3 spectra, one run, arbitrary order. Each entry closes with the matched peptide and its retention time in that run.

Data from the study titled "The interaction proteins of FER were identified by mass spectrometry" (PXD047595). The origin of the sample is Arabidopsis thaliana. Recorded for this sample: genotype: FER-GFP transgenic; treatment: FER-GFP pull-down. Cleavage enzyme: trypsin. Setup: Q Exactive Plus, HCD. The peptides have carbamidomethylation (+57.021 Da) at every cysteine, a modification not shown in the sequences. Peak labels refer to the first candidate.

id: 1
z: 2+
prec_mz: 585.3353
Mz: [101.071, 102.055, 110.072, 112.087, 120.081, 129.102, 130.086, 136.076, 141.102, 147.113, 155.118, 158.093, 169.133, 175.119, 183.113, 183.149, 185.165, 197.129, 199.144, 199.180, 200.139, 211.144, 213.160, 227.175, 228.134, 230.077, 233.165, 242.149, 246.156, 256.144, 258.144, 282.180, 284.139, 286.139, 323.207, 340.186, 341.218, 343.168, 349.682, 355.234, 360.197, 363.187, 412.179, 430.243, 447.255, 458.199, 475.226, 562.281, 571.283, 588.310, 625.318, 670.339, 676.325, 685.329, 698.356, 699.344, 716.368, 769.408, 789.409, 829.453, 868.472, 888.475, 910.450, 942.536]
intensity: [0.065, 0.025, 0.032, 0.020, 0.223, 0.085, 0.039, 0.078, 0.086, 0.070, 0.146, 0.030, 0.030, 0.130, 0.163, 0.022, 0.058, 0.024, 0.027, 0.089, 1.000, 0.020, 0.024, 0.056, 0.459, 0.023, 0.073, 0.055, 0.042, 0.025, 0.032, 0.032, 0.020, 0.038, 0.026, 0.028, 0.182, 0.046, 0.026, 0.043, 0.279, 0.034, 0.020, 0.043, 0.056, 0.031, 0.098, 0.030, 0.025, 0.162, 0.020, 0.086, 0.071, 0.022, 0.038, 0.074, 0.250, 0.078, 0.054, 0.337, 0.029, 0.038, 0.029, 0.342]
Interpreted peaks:
- immonium Q, 101.071
- immonium R-NH3, 112.087
- y(1)-NH3, 158.093
- y(1), 175.119
- int(IL-CO), 199.180
- a(2), 200.139
- int(IL), 227.175
- b(2), 228.134
- int(DN), 230.077
- int(LQ), 242.149
- y(2), 246.156
- b(3)-H2O, 323.207
- b(3), 341.218
- y(6)-H2O²⁺, 349.682
- int(LLQ), 355.234
- y(3), 360.197
- y(4)-NH3, 458.199
- y(4), 475.226
- y(5)-NH3, 571.283
- y(5), 588.310
- y(6)-H2O, 698.356
- y(6)-NH3, 699.344
- y(6), 716.368
- y(7), 829.453
- y(8), 942.536
Top candidate: NILLQIDNAR, 99%
Elution time: 71.8 minutes

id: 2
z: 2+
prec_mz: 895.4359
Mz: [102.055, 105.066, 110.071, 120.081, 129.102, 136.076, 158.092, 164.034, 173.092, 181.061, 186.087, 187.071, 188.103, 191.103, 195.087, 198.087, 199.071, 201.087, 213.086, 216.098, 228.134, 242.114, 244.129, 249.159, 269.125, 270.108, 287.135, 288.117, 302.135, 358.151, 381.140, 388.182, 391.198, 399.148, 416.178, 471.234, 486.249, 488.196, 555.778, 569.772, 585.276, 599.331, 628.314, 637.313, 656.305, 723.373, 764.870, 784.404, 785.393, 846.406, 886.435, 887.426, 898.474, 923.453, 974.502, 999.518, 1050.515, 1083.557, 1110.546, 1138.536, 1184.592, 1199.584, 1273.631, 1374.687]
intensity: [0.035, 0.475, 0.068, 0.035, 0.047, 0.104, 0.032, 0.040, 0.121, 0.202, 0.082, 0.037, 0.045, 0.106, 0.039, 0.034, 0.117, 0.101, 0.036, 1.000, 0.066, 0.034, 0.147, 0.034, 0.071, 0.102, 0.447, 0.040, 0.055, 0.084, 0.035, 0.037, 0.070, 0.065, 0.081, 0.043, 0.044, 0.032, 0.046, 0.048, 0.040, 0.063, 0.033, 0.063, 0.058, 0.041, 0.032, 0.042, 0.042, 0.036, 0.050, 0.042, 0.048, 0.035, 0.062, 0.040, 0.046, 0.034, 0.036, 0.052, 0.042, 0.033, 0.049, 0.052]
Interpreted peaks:
- immonium E, 102.055
- immonium H, 110.071
- immonium Y, 136.076
- int(NA-CO), 158.092
- y(2)-H2O, 173.092
- int(NA), 186.087
- int(GE), 187.071
- a(2), 188.103
- y(2), 191.103
- int(GH), 195.087
- b(2)-H2O, 198.087
- b(2)-NH3, 199.071
- int(AE), 201.087
- b(2), 216.098
- int(LN), 228.134
- y(3)-H2O, 244.129
- b(3)-H2O, 269.125
- b(3)-NH3, 270.108
- b(3), 287.135
- int(ETG), 288.117
- int(AET), 302.135
- int(GHY), 358.151
- a(4), 388.182
- int(YLN), 391.198
- b(4)-NH3, 399.148
- b(4), 416.178
- int(GHYL), 471.234
- b(11)²⁺, 569.772
- y(12)-H2O²⁺, 628.314
- b(14)²⁺, 764.870
- y(8), 846.406
- prec-H2O²⁺, 886.435
- y(9), 974.502
- a(11), 1110.546
- b(11), 1138.536
- y(11)-NH3, 1199.584
- y(12), 1273.631
- y(13), 1374.687
Top candidate: SQAETGEIKGHYLNATA, 99%
Elution time: 53.7 minutes

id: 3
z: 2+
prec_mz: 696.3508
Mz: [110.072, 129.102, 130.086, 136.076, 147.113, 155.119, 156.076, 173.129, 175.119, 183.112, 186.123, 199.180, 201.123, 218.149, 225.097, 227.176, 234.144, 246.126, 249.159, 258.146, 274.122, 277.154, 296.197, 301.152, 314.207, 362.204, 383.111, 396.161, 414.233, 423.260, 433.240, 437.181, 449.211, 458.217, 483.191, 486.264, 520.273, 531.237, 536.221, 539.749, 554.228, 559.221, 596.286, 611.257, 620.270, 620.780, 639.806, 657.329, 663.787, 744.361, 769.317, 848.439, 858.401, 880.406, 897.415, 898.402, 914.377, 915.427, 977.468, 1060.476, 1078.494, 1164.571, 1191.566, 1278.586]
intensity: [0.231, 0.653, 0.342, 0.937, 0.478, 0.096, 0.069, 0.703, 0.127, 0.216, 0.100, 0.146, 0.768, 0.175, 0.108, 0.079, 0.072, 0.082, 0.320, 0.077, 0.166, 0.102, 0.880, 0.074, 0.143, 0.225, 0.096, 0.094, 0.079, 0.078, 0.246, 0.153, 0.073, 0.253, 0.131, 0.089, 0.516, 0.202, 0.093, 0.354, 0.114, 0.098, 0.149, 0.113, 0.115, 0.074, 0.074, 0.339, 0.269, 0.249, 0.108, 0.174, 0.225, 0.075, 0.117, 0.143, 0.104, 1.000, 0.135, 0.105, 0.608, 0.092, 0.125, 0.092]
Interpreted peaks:
- immonium H, 110.072
- y(1)-H2O, 129.102
- y(1)-NH3, 130.086
- immonium Y, 136.076
- y(1), 147.113
- a(2), 173.129
- b(2)-H2O, 183.112
- b(2), 201.123
- y(2), 218.149
- int(SH), 225.097
- int(LY-CO), 249.159
- int(LY), 277.154
- b(3)-H2O, 296.197
- b(3), 314.207
- y(4), 362.204
- int(GNSH), 396.161
- y(5), 433.240
- y(10)-H2O²⁺, 449.211
- y(10)²⁺, 458.217
- y(6), 520.273
- y(11)-NH3²⁺, 531.237
- y(11)²⁺, 539.749
- y(12)²⁺, 596.286
- y(13)²⁺, 639.806
- y(7), 657.329
- y(8), 744.361
- y(9), 858.401
- y(10)-H2O, 897.415
- y(10)-NH3, 898.402
- y(10), 915.427
- y(11)-H2O, 1060.476
- y(11), 1078.494
- y(12), 1191.566
Top candidate: LSLYGNSHSAGSAK, 99%
Elution time: 41.2 minutes